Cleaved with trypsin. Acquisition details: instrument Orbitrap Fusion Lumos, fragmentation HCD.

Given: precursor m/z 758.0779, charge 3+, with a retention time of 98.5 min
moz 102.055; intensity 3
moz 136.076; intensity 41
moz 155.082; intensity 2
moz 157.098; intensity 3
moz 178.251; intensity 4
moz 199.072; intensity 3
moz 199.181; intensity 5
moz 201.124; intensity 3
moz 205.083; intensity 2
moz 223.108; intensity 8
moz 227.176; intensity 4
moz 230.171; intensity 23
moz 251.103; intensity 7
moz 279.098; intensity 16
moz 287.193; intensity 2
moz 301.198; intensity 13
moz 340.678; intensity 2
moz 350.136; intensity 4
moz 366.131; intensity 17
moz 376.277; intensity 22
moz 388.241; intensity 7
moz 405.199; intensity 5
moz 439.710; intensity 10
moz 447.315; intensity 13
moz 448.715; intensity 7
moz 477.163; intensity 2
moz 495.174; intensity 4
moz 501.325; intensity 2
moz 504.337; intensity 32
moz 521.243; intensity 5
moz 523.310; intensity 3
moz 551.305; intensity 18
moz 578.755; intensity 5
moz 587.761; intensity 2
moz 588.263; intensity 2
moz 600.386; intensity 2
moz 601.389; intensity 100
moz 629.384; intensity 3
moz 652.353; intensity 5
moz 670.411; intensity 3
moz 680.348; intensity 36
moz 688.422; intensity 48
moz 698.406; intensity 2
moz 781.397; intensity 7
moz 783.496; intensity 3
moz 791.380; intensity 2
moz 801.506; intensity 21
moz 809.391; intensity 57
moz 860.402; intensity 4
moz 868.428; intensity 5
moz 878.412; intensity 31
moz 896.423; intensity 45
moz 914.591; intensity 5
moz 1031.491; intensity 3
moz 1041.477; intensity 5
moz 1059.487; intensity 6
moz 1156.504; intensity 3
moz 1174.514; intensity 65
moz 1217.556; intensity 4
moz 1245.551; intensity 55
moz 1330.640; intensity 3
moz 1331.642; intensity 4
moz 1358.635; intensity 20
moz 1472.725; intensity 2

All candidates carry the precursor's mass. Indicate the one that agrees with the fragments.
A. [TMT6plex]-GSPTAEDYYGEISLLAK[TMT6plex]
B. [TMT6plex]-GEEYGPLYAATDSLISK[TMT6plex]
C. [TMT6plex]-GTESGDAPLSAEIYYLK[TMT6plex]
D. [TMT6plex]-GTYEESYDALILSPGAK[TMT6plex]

D, sequence [TMT6plex]-GTYEESYDALILSPGAK[TMT6plex]. The counts of b and y ions that match are 3 for A, 2 for B, 3 for C and 18 for D.

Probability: 99%
Ion assignments:
- 376.277: y1
- 447.315: y2
- 504.337: y3
- 601.389: y4
- 301.198: y4²⁺
- 688.422: y5
- 801.506: y6
- 914.591: y7
- 287.193: b1
- 388.241: b2
- 551.305: b3
- 680.348: b4
- 809.391: b5
- 896.423: b6
- 1059.487: b7
- 1174.514: b8
- 1245.551: b9
- 1358.635: b10
- 670.411: y5-H2O
- 783.496: y6-H2O
- 791.380: b5-H2O
- 878.412: b6-H2O
- 1041.477: b7-H2O
- 1156.504: b8-H2O
- 523.310: a3
- 652.353: a4
- 781.397: a5
- 868.428: a6
- 1031.491: a7
- 1217.556: a9
- 1330.640: a10
- 155.082: int PG
- 199.181: int LI-CO
- 201.124: int LS
- 223.108: int SY-CO
- 227.176: int LI
- 251.103: int SY
- 279.098: int YD
- 350.136: int YDA
- 366.131: int SYD
- 495.174: int ESYD
- 102.055: immonium E
- 136.076: immonium Y
- 230.171: intact tag
- 1331.642: a10 13C